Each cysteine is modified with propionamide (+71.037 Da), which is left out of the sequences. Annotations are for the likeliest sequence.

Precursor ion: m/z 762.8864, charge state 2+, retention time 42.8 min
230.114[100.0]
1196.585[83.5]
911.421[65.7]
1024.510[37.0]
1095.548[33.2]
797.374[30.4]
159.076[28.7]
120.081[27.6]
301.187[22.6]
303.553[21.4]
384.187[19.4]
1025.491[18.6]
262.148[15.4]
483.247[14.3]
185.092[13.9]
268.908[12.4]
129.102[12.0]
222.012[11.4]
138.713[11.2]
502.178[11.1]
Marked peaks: y7 797.374 | y8 +N 911.421 | y9 +L 1024.510 | y10 +A 1095.548 | y11 +T 1196.585 | b2 +SA 159.076 | b3 +A 230.114 | b6-H2O 483.247 | imm F 120.081
Ranked matches:
- SAAVTALNSESTFAR | secure
Modifications: none
Formula: C64H105N19O24
Precursor error: +0.2 ppm
Intensity explained: 71%
Cleavages seen: 7 of 14
Source protein: Citrate synthase, mitochondrial (CS, Q29RK1)
Cleavage: one end was not made by the enzyme
Order not fixed by the main ion series: S1-A2, S9-R15

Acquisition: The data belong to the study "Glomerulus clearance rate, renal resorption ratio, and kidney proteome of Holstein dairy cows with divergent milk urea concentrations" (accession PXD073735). In terms of species, the sample is from Bos taurus. Experimental condition: strain: German Holstein; material: kidney cortex and medulla; medium: total mixed ration, 15% crude protein. The peptides result from digestion with trypsin. Instrument | Q Exactive HF.